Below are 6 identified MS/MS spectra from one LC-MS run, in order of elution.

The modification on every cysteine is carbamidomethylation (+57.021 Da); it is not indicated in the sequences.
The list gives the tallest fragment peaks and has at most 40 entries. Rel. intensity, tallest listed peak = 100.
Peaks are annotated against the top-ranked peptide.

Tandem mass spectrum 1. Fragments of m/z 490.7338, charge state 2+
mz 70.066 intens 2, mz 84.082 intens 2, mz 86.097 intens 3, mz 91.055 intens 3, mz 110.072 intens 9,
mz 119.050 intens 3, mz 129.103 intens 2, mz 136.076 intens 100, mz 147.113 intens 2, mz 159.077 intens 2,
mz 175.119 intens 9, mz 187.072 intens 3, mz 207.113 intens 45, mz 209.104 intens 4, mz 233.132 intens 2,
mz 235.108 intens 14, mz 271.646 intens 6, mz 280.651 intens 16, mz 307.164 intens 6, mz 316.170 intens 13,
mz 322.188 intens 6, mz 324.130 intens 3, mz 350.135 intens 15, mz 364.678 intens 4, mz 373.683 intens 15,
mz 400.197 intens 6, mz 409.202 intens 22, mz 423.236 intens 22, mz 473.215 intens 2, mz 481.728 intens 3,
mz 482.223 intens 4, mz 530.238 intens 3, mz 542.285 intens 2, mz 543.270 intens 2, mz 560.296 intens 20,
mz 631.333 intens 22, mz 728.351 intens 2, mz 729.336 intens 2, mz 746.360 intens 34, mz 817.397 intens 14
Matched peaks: 175.119 y1, 322.188 y2, 423.236 y3, 560.296 y4, 280.651 y4++, 631.333 y5, 316.170 y5++, 746.360 y6, 373.683 y6++, 817.397 y7, 409.202 y7++, 235.108 b2, 350.135 b3, 542.285 y4-H2O, 543.270 y4-NH3, 271.646 y4-H2O++, 307.164 y5-H2O++, 728.351 y6-H2O, 729.336 y6-NH3, 364.678 y6-H2O++, 400.197 y7-H2O++, 207.113 a2, 481.728 precursor-H2O++, 482.223 precursor-NH3++, 159.077 int(AD-CO), 187.072 int(AD), 209.104 int(AH), 324.130 int(DAH), 110.072 imm(H), 136.076 imm(Y)
Leading candidate: YADAHTFR (99%)
Intensity explained: 95%
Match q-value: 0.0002
Taxon: Segatella baroniae

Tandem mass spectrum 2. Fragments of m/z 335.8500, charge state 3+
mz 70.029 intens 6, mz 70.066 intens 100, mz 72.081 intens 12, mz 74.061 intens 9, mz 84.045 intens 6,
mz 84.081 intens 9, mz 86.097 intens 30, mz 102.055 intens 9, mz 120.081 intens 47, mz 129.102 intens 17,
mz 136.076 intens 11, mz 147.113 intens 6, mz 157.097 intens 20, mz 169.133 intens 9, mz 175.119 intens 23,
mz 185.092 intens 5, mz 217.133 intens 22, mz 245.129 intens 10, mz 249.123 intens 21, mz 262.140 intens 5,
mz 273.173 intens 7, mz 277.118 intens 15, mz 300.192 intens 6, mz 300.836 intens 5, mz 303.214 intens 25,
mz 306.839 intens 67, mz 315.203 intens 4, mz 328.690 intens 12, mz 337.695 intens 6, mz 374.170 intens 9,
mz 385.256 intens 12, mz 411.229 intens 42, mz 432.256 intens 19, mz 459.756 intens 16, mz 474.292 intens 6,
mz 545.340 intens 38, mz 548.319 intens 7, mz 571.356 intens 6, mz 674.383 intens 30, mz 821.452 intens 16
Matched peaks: 175.119 y1, 303.214 y2, 432.256 y3, 545.340 y4, 273.173 y4++, 674.383 y5, 337.695 y5++, 821.452 y6, 411.229 y6++, 459.756 y7++, 306.839 y7+++, 185.092 b2, 328.690 y5-H2O++, 157.097 a2, 217.133 int(PF-CO), 245.129 int(PF), 249.123 int(FE-CO), 277.118 int(FE), 374.170 int(PFE), 70.066 imm(P), 84.045 imm(E-H2O), 84.081 imm(K-NH3), 86.097 imm(L/I), 102.055 imm(E), 120.081 imm(F)
Leading candidate: SPFEIEKR (99%)
Intensity explained: 83%
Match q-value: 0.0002
Taxon: Segatella baroniae

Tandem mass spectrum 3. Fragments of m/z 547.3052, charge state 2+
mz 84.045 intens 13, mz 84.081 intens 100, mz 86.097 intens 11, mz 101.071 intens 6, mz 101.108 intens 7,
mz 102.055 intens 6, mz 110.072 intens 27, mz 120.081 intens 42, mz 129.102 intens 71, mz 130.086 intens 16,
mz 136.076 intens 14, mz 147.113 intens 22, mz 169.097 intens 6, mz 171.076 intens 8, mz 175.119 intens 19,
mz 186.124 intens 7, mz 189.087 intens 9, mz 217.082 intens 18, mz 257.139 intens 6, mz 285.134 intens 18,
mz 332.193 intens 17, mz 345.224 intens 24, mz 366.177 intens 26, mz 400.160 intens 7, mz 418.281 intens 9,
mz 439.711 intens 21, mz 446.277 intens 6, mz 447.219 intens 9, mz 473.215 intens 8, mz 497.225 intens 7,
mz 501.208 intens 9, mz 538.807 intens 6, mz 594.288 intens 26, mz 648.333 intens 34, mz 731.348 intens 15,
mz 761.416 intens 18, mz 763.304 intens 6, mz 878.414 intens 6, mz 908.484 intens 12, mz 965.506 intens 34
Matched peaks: 175.119 y1, 345.224 y3, 648.333 y6, 761.416 y7, 908.484 y8, 965.506 y9, 186.124 b2, 446.277 b4, 169.097 b2-NH3, 101.108 a1, 418.281 a4, 84.081 imm(K-NH3), 86.097 imm(L/I), 120.081 imm(F)
Leading candidate: KGFITSDAVR (99%)
Intensity explained: 45%
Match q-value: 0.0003
Taxon: Segatella baroniae
Looks chimeric with: TDFHFDGQK (2+), giving 147.113 y1, 217.082 b2, 332.193 y3, 447.219 y4, 501.208 b4, 594.288 y5, 731.348 y6, 763.304 b6, 878.414 y7

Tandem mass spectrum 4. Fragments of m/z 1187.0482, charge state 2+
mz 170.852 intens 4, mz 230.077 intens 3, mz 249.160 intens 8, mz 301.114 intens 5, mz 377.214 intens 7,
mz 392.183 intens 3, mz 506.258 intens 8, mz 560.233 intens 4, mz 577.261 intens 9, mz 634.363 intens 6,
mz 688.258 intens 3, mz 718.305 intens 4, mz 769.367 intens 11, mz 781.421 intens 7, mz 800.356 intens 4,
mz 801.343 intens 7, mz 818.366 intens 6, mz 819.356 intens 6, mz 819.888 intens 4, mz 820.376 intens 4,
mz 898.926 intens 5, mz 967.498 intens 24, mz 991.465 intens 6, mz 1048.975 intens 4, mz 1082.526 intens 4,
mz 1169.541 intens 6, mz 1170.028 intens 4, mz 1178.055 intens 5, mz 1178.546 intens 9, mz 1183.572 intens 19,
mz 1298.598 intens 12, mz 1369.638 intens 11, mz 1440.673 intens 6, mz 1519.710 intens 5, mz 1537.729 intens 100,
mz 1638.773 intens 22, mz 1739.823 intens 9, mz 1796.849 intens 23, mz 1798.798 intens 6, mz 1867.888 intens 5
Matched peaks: 377.214 y3, 506.258 y4, 781.421 y6, 967.498 y7, 1082.526 y8, 1183.572 y9, 1298.598 y10, 1369.638 y11, 1440.673 y12, 1537.729 y13, 769.367 y13++, 1638.773 y14, 819.888 y14++, 1739.823 y15, 1796.849 y16, 898.926 y16++, 1867.888 y17, 991.465 y18++, 1048.975 y19++, 392.183 b3, 577.261 b5, 1519.710 y13-H2O, 560.233 b5-NH3, 718.305 b7-NH3, 818.366 b8-H2O, 819.356 b8-NH3, 249.160 a2, 1178.055 precursor-H2O++, 1178.546 precursor-NH3++, 230.077 int(DN), 301.114 int(DNA)
Leading candidate: YIDNAGTTPAADTDWFKETTR (99%)
Intensity explained: 89%
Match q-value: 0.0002
Taxon: Segatella baroniae

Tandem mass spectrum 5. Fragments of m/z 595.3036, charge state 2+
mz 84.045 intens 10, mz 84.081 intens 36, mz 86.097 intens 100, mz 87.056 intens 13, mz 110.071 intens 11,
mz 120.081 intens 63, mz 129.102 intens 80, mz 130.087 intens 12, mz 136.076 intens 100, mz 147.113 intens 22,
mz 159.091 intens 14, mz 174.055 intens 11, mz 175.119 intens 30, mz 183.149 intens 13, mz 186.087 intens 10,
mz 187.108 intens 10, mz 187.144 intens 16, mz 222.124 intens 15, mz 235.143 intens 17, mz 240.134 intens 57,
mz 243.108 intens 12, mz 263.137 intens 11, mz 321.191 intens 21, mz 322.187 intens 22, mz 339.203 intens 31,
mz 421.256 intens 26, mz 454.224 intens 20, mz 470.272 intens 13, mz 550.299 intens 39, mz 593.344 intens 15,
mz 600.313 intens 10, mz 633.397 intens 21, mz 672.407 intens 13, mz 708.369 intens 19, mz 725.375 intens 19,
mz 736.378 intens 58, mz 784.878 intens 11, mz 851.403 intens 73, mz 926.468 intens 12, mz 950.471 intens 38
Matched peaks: 175.119 y1, 322.187 y2, 421.256 y3, 550.299 y4, 736.378 y5, 851.403 y6, 950.471 y7, 240.134 b2, 339.203 b3, 454.224 b4, 222.124 b2-H2O, 321.191 b3-H2O, 84.045 a1, 84.081 imm(K-NH3), 120.081 imm(F), 159.091 imm(W)
Leading candidate: [Gln->pyro-Glu]-QKVDWEVFR (99%)
Intensity explained: 49%
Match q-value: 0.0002
Taxon: Segatella baroniae

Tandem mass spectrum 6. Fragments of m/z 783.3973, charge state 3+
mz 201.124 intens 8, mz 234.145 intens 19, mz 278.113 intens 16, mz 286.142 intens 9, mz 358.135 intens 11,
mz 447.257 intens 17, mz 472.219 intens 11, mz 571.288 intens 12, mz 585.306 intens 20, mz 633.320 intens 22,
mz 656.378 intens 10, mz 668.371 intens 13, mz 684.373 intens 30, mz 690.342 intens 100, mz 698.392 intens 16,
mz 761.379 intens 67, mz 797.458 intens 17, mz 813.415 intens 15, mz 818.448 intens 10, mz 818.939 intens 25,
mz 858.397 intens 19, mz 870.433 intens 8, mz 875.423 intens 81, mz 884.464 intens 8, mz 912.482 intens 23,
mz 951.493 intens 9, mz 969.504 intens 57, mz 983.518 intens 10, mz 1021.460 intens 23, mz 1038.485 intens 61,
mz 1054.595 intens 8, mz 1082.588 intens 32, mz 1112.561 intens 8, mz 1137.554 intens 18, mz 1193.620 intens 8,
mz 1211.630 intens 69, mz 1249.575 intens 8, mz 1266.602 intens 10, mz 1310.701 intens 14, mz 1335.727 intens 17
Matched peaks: 234.145 y2, 447.257 y4, 633.320 y6, 690.342 y7, 761.379 y8, 875.423 y9, 1038.485 y10, 1137.554 y11, 1266.602 y12, 571.288 b5, 684.373 b6, 797.458 b7, 912.482 b8, 969.504 b9, 1082.588 b10, 1211.630 b11, 1310.701 b12, 858.397 y9-NH3, 1021.460 y10-NH3, 1249.575 y12-NH3, 951.493 b9-H2O, 1193.620 b11-H2O, 656.378 a6, 1054.595 a10, 278.113 int(YN), 286.142 int(PTS), 358.135 int(GGEN), 472.219 int(PTSW), 585.306 int(PTSWI), 698.392 int(PTSWIL)
Leading candidate: VPTSWILDGIEVYNAGGENVSK (95%)
Intensity explained: 87%
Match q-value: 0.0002
Taxon: Segatella baroniae

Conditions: Taxon: Segatella baroniae B14. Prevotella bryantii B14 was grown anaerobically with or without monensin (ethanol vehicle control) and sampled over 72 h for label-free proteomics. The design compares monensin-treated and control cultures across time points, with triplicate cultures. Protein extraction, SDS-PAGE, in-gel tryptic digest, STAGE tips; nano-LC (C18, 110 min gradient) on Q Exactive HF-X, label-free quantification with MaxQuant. Conditions of this sample: strain: B14; material: cells; medium: M2-B. The proteins underwent trypsin digestion. The technique used to fragment the peptides was HCD.